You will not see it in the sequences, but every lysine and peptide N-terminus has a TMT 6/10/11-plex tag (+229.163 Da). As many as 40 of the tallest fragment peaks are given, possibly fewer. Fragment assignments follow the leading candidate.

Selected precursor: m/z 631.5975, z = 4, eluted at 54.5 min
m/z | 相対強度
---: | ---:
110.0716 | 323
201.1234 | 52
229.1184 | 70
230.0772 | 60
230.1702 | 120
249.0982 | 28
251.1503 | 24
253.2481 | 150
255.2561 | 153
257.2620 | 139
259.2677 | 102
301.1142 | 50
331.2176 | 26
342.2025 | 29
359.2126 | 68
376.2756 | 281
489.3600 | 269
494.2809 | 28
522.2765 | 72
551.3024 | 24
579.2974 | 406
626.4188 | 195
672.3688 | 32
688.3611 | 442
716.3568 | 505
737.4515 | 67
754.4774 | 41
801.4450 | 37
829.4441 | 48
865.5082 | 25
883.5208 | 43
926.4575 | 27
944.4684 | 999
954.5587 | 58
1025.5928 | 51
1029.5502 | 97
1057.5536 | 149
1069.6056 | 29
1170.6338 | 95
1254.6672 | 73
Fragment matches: y1 +K 376.28 | y2 +L 489.36 | y3 +H 626.42 | y4 +Q 754.48 | y5 +E 883.52 | y6 +A 954.56 | y7 +A 1025.59 | y9 +NN(deam) 1254.67 | b1 +E 359.21 | b2 +Y 522.28 | b3 +G 579.30 | b4 +H 716.36 | b5 +I 829.44 | b6 +D 944.47 | b7 +I 1057.55 | b8 +L 1170.63 | y4-NH3 737.45 | y5-H2O 865.51 | b6-H2O 926.46 | a1 331.22 | a2 494.28 | a3 551.30 | a4 688.36 | a5 801.45 | a7 1029.55 | ID-CO internal 201.12 | ID internal 229.12 | NN(deam) internal 230.08 | HI internal 251.15 | NN(deam)A internal 301.11 | IDI internal 342.20 | imm. H 110.07 | tag ion 230.17
Plausible peptides: {"EYGHIDILVNN(deam)AAEQHLK": "about even, 55%", "EYGHIDILVN(deam)NAAEQHLK": "about even, 40%"}
Protein: NADPH-dependent aldehyde reductase 1 (KIW84_040221, A0A9D4X4R2)

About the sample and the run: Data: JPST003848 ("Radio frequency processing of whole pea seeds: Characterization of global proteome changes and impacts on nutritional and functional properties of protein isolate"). Taxonomy: Lathyrus oleraceus subsp. oleraceus. Experimental condition: material: seed protein isolate. The proteins had been digested by trypsin. Run on Q Exactive.